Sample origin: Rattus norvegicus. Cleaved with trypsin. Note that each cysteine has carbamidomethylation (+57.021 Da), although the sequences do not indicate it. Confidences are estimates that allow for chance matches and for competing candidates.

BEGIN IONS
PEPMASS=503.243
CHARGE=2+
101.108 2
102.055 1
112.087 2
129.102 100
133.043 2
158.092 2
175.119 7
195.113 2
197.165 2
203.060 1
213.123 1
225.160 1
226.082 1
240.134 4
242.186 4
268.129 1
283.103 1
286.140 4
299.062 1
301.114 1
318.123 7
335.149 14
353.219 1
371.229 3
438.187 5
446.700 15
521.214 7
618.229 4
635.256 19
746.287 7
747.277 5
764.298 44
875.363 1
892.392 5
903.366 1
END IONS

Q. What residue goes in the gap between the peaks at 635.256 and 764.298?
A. The gap amounts to 129.042; the matching residue is glutamate (E) at residue mass 129.043.

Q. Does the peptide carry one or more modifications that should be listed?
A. Nope.

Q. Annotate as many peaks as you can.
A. 175.119: y1, 335.149: y2, 521.214: y4, 635.256: y5, 764.298: y6, 892.392: y7, 446.700: y7++, 242.186: b2, 371.229: b3, 158.092: y1-NH3, 318.123: y2-NH3, 618.229: y5-NH3, 746.287: y6-H2O, 747.277: y6-NH3, 875.363: y7-NH3, 438.187: y7-NH3++, 225.160: b2-NH3, 353.219: b3-H2O, 283.103: int. ENG-H2O, 301.114: int. ENG, 101.108: imm(K), 102.055: imm(E), 112.087: imm(R-NH3), 133.043: imm(C(cam))

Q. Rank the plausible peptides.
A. IKENGECR 0.99

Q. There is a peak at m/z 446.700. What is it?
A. At m/z 446.700: y7++, corresponding to the last 7 residues (KENGECR), charge 2+.

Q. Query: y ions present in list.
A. y1, y2, y4, y5, y6 and y7.